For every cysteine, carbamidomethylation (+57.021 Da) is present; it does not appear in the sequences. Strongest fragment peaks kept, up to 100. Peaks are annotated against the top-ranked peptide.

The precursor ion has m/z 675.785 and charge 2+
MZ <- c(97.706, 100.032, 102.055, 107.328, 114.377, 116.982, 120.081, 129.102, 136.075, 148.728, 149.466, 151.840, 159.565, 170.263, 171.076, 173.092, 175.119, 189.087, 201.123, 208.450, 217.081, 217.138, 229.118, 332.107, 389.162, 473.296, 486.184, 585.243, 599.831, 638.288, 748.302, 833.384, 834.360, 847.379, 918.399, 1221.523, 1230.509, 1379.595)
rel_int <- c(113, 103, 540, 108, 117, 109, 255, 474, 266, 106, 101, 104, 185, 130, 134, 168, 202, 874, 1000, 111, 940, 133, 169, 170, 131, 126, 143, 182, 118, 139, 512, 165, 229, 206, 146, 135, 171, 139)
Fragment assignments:
y1 +R	175.119
y4 +YCS	585.243
y5 +Y	748.302
y7 +GI	918.399
b2 +SE	217.081
b3 +D	332.107
a2	189.087
immonium E	102.055
immonium Y	136.075
Best match: SEDTGIYYCSR
Match probability: 99%
Modified residues: only the fixed ones
Formula: C56H83N15O22S
Theoretical neutral mass: 1349.5558 Da
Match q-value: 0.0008
Measured neutral mass: 1349.555 Da
Order not fixed by the main ion series: S1-E2, G5-I6, Y8-S10

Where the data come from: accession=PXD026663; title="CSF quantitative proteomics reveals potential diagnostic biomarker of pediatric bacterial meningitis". The analysed material came from Homo sapiens. Conditions of this sample: material: cerebrospinal fluid. Digest: trypsin. The mass spectrometer was Q Exactive. The software merged each recognised isotope cluster into one peak at charge 1.